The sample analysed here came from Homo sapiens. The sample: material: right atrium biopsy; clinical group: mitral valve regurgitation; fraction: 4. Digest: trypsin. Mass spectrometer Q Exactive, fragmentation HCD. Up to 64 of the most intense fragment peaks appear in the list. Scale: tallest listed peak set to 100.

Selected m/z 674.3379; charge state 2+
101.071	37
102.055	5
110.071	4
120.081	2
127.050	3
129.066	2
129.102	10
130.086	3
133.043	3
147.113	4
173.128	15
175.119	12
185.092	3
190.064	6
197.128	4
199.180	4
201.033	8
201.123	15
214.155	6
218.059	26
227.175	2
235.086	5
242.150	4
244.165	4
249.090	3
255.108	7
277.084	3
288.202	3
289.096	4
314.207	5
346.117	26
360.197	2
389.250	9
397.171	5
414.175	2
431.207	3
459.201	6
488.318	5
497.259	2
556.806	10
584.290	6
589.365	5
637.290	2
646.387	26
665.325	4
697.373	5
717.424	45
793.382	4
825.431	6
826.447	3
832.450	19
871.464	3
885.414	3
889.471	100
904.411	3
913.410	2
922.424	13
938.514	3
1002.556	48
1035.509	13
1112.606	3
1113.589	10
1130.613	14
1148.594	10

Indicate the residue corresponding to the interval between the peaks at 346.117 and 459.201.
gap=113.084; residue=leucine or isoleucine (L/I); residue mass=113.084

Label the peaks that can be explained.
101.071 imm Q; 129.066 internal AG; 133.043 imm C(cam); 173.128 internal TV-CO; 175.119 y1; 190.064 a2; 201.123 internal TV; 214.155 internal QL-CO; 218.059 b2; 242.150 internal QL; 288.202 y2; 289.096 internal C[Carbamidomethyl]Q; 314.207 internal VTL; 346.117 b3; 389.250 y3; 431.207 a4; 459.201 b4; 488.318 y4; 556.806 y11-H2O++; 589.365 y5; 646.387 y6; 665.325 precursor-H2O++; 717.424 y7; 832.450 y8; 871.464 y9-H2O; 889.471 y9; 1002.556 y10; 1112.606 y11-H2O; 1113.589 y11-NH3; 1130.613 y11

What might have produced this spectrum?
GC[Carbamidomethyl]QLGDAGTVTLR
Match confidence: 99%